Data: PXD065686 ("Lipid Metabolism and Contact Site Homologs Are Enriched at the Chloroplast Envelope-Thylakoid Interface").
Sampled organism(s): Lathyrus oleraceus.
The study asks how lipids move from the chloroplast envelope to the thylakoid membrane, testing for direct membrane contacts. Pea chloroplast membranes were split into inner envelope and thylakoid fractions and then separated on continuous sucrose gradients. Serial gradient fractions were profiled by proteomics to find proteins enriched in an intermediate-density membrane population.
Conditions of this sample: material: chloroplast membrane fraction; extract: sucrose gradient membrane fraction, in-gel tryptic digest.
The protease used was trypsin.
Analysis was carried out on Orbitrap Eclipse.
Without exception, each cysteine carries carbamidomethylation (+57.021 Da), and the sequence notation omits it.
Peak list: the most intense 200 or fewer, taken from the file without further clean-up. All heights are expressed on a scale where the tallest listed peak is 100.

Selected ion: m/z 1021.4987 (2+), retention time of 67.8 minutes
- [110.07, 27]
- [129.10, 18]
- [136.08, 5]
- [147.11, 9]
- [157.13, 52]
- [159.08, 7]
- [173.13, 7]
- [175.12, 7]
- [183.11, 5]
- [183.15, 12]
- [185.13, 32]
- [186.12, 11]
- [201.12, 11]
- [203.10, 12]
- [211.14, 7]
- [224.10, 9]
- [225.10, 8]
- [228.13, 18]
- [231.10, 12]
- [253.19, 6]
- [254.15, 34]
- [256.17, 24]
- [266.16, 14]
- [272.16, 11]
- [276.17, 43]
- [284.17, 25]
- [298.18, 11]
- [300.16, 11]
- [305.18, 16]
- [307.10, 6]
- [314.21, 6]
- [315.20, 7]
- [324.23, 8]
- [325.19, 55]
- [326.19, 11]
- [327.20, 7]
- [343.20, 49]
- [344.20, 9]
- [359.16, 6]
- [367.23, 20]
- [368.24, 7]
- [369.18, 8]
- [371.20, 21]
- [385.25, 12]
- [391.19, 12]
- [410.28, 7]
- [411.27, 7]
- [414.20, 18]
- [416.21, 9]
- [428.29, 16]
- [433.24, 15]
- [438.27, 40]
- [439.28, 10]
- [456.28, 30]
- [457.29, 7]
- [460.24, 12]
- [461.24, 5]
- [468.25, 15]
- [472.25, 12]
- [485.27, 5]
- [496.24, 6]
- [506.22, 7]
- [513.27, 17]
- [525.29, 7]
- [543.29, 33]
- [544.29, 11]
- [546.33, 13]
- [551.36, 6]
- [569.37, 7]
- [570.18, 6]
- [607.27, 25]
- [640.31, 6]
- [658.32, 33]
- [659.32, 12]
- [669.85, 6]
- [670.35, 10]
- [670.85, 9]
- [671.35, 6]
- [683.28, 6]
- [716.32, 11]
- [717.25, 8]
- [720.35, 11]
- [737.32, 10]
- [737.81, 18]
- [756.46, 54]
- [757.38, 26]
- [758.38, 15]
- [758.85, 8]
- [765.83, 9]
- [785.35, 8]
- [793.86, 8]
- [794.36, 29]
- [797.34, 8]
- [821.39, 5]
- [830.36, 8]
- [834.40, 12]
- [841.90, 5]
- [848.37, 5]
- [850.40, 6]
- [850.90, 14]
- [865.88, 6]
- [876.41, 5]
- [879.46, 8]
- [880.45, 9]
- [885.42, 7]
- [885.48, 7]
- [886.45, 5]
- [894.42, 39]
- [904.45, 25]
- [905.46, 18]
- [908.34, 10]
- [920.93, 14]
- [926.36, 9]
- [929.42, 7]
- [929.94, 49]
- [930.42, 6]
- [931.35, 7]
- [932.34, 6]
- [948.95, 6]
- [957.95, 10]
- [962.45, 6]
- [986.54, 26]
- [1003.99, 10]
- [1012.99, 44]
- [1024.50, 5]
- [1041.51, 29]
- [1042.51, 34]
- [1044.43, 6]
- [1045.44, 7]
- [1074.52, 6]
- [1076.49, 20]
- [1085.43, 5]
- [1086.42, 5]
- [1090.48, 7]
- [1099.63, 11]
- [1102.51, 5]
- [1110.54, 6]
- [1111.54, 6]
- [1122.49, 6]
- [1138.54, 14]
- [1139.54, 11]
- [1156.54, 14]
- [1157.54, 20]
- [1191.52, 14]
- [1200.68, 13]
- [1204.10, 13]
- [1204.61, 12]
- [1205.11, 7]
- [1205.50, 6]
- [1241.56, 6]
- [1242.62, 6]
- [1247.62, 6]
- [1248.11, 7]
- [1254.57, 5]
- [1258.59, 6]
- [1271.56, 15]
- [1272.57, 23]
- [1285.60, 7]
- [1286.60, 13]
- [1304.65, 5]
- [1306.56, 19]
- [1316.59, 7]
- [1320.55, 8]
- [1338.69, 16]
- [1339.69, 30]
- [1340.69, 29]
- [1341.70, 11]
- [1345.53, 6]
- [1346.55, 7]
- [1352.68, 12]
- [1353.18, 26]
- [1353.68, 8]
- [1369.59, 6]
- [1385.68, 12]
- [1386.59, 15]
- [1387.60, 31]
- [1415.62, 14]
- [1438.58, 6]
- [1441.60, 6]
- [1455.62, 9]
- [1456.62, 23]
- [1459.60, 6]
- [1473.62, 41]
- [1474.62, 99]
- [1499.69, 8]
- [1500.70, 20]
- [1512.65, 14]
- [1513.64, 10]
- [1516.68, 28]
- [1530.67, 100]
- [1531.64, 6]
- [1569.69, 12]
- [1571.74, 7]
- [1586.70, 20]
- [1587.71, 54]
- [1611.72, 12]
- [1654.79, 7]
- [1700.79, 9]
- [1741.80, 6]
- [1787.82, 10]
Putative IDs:
1) AIASLLSDDDHFVDATSHK	high
Modified residues: none
Elemental formula: C88H136N24O32
Theoretical neutral mass: 2040.9752 Da
Mass error: +3.7 ppm
Share of listed intensity explained: 38%
Bond coverage: 17 of 18
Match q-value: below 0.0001
Protein: Uncharacterized protein (KIW84_053031, A0A9D5AG35)
Residues whose order the peaks leave open: A1-I2
Peaks accounted for: 110.07 = imm. H; 129.10 = y1-H2O; 147.11 = y1; 157.13 = a2; 185.13 = b2; 254.15 = internal IAS-H2O; 256.17 = b3; 266.16 = y2-H2O; 272.16 = internal IAS; 284.17 = y2; 314.21 = internal SLL; 315.20 = a4; 325.19 = b4-H2O; 326.19 = b4-H2O 13C; 343.20 = b4; 344.20 = b4 13C; 371.20 = y3; 385.25 = internal IASL; 428.29 = a5; 438.27 = b5-H2O; 439.28 = b5-H2O 13C; 456.28 = b5; 457.29 = b5 13C; 472.25 = y4; 543.29 = y5; 544.29 = y5 13C; 551.36 = b6-H2O; 569.37 = b6; 640.31 = y6-H2O; 658.32 = y6; 659.32 = y6 13C; 737.32 = y13^2; 737.81 = y13^2 13C; 757.38 = y7; 758.38 = y7 13C; 785.35 = y14-NH3^2; 793.86 = y14^2; 850.40 = y15^2; 886.45 = b9; 904.45 = y8; 905.46 = y8 13C; 920.93 = y17-NH3^2; 929.42 = y17^2; 1012.99 = parent-NH3^2; 1024.50 = y9-NH3; 1041.51 = y9; 1042.51 = y9 13C; 1110.54 = a11; 1138.54 = b11; 1139.54 = b11 13C; 1156.54 = y10; 1271.56 = y11; 1272.57 = y11 13C; 1285.60 = b12; 1386.59 = y12; 1455.62 = y13-H2O; 1473.62 = y13; 1499.69 = b14; 1569.69 = y14-NH3; 1586.70 = y14